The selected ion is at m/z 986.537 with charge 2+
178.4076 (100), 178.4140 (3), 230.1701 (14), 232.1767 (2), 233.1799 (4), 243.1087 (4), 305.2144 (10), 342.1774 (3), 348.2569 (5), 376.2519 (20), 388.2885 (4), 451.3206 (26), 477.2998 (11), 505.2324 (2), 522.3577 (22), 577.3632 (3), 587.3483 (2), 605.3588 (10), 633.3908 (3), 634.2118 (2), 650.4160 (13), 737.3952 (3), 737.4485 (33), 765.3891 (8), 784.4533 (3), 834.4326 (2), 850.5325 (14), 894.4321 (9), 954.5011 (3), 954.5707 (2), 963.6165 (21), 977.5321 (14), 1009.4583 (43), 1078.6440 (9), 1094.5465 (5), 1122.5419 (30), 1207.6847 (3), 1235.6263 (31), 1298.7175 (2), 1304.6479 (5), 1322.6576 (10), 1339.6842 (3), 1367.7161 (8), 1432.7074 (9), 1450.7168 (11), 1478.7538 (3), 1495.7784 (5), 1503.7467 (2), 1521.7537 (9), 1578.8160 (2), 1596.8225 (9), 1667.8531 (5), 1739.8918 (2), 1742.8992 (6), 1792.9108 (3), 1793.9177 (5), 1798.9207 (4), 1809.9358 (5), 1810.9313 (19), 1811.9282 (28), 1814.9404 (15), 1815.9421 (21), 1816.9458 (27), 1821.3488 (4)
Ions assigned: y1+ at 451.32, y2+ at 522.36, y3+ at 650.42, y4+ at 737.45, y5+ at 850.53, y6+ at 963.62, y7+ at 1078.64, y8+ at 1207.68, y9+ at 1367.72, y10+ at 1495.78, y11+ at 1596.82, b1+ at 376.25, b2+ at 477.30, b3+ at 605.36, b4+ at 765.39, b5+ at 894.43, b6+ at 1009.46, b7+ at 1122.54, b8+ at 1235.63, b9+ at 1322.66, b10+ at 1450.72, b11+ at 1521.75, y3-NH3+ at 633.39, y10-NH3+ at 1478.75, y11-H2O+ at 1578.82, b3-H2O+ at 587.35, b9-H2O+ at 1304.65, b10-H2O+ at 1432.71, b11-H2O+ at 1503.75, a1+ at 348.26, a3+ at 577.36, a4+ at 737.40, a7+ at 1094.55, precursor-H2O++ at 977.53, intact tag at 305.21
Candidate: [+304.2071]-ATQC[+57.0215]EDLLSQAK[+304.2071]
Probability: 99%
PTMs: a TMTpro tag on the N-terminus, carbamidomethylation on C4 and a TMTpro tag on K12; Calculated monoisotopic mass: 1971.0592 Da; Share of listed intensity explained: 59%; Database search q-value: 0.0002; Protein: Arf-GAP with SH3 domain, ANK repeat and PH domain-containing protein 1 (ASAP1, Q9ULH1); Position in protein: 682-693; Protein's organism: Homo sapiens; Precursor neutral mass: 1971.059 Da; Stretches of unproven order: none

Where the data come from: Sampled organism(s): Homo sapiens. The sample: strain: HCT116; material: cell lysate; extract: soluble fraction after 48-58 °C heat gradient; multiplexed treatments: water control, O-acetyl-ADP-ribose, ADP-ribose, nicotinamide, NAD, AMP (1 mM each). The digesting enzyme was trypsin. The measurements used Orbitrap Fusion Lumos as the mass spectrometer and HCD for fragmentation.